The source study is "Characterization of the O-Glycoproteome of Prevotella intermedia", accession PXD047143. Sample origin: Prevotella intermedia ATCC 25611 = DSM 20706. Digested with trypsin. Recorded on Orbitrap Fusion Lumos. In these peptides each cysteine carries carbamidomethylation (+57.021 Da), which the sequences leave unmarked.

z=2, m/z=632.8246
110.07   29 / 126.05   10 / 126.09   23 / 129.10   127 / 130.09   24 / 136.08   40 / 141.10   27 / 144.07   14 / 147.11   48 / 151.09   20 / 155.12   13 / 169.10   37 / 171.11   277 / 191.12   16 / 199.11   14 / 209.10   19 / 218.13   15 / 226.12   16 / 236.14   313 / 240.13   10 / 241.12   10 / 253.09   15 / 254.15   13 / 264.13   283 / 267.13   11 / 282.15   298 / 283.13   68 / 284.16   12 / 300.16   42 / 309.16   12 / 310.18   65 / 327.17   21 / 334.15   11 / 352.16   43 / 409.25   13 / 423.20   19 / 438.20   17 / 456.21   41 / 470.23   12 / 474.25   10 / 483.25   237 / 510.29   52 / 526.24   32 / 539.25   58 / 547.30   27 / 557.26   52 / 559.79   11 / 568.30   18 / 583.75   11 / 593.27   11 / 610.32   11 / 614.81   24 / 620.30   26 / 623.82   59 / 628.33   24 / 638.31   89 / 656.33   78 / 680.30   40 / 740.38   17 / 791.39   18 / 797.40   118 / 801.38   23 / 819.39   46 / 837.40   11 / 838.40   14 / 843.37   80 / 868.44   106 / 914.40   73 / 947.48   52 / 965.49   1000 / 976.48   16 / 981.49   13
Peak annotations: [(147.11, "y1 +K"), (310.18, "y2 +Y"), (409.25, "y3 +V"), (510.29, "y4 +T"), (740.38, "y6 +TE"), (797.40, "y7 +G"), (868.44, "y8 +A"), (965.49, "y9 +P"), (483.25, "y9²⁺"), (547.30, "y10²⁺ +K"), (300.16, "b2 +[+42.0106]-EK"), (129.10, "y1-H2O"), (130.09, "y1-NH3"), (947.48, "y9-H2O"), (474.25, "y9-H2O²⁺"), (282.15, "b2-H2O"), (283.13, "b2-NH3"), (838.40, "b8-H2O"), (144.07, "a1"), (623.82, "parent-H2O²⁺"), (141.10, "PA-CO internal"), (169.10, "PA internal"), (226.12, "PAG internal"), (327.17, "PAGT internal"), (456.21, "PAGTE internal"), (557.26, "PAGTET internal"), (136.08, "immonium Y")]
Best candidate: [+42.0106]-EKPAGTETVYK, 0.80; else EK[+42.0106]PAGTETVYK, 0.05
Measured neutral mass: 1263.635 Da